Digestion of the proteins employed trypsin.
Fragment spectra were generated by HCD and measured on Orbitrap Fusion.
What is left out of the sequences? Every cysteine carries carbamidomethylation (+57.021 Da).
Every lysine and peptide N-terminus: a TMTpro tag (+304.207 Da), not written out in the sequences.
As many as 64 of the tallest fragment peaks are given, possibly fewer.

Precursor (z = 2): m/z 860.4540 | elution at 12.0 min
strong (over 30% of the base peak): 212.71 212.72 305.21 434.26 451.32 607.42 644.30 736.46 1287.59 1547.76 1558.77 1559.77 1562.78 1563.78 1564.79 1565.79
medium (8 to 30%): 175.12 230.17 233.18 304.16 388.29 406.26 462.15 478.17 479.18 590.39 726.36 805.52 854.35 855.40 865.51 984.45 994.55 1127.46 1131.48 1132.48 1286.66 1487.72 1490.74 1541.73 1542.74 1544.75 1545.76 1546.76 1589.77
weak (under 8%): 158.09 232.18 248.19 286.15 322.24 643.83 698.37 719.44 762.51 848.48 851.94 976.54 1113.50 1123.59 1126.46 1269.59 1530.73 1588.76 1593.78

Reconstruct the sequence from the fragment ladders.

The precursor at m/z 860.4540 with charge 2+ has a neutral mass of 1718.893 Da.

y series, C-terminal residue first, counted from water plus a proton (19.018):
y1 451.32: +432.30 = K(+304.21)
y2 607.42: +156.10 = R
y3 736.46: +129.04 = E
y4 865.51: +129.05 = E
y5 994.55: +129.04 = E
y6 1123.59: +129.04 = E
y7 1286.66: +163.07 = Y
From the final y ion to the full peptide (MH+): 433.24 = E with the terminal +304.21

We read the b series from the N-terminus, starting from a proton (1.007):
b1 434.26: +433.25 = E with the terminal +304.21
b3 726.36: +292.10 = a gap that could be E + Y
b4 855.40: +129.04 = E
b5 984.45: +129.05 = E
b6 1113.50: +129.05 = E
b7 1269.59: +156.09 = R
From the last b ion to the whole peptide (MH+, less water): 432.30 = K(+304.21)

The assignment is EYEEEERK, and calculation gives its mass as 1718.897 Da.

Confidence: very strong, 99%
Peaks accounted for:
y1: 451.32
y2: 607.42
y3: 736.46
y4: 865.51
y5: 994.55
y6: 1123.59
y7: 1286.66
y7²⁺: 643.83
b1: 434.26
b3: 726.36
b4: 855.40
b5: 984.45
b6: 1113.50
b7: 1269.59
y2-NH3: 590.39
y3-NH3: 719.44
y4-NH3: 848.48
y5-H2O: 976.54
a1: 406.26
a3: 698.37
prec-NH3²⁺: 851.94
whole tag: 305.21